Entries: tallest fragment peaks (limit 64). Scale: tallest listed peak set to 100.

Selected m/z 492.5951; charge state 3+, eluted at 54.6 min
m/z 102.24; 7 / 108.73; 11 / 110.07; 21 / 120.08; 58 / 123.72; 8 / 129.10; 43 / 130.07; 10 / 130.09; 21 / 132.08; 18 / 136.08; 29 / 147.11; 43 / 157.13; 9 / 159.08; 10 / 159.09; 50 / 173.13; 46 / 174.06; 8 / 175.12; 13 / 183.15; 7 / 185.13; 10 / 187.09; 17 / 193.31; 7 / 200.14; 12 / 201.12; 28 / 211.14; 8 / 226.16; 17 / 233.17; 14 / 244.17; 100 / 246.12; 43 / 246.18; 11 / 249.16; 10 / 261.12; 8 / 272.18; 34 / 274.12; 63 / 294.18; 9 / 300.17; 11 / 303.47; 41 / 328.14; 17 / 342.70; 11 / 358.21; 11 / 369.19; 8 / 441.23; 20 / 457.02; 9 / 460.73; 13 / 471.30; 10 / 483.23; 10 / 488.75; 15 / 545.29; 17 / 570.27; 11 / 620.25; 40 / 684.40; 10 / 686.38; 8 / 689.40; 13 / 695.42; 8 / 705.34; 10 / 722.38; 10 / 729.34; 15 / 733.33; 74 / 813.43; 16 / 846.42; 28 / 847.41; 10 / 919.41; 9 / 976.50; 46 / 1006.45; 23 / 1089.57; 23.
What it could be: {"LSWIYEHW[+3.9949]IPK": 0.85, "another sequence or form": 0.15}
Formula: C73H102N16O17
Theoretical neutral mass: 1474.7609 Da
Backbone bonds with an ion: 7 of 10
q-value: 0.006
Species: Drosophila melanogaster
Neutral mass: 1474.763 Da
Order not fixed by the main ion series: L1-S2, H7-I9
Ions assigned: y2 (244.17); Imm-W (159.09); y7 (976.50); a2 (173.13); y1-H2O (129.10); y1 (147.11); int. YEHW[+3.9949] (620.25); Imm-Y (136.08); b2 (201.12); y8 (1089.57); Imm-H (110.07); y1-NH3 (130.09); int. HW[+3.9949]I (441.23); y8 2+ (545.29); y2-H2O (226.16); y6 (813.43); y7 2+ (488.75); y5 2+ (342.70); int. EHW[+3.9949]I (570.27); y5 (684.40); b3-H2O (369.19)

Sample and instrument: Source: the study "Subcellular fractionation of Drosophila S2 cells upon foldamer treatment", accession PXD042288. Organism of origin: Drosophila melanogaster. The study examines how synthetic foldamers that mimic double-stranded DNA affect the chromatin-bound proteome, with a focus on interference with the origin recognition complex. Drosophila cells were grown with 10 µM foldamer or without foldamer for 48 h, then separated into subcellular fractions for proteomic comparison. The sample: material: cultured cells; medium: Schneider's Drosophila medium; time: 48 h. Protein digestion was performed with trypsin. Run on Q Exactive HF, fragmented with HCD.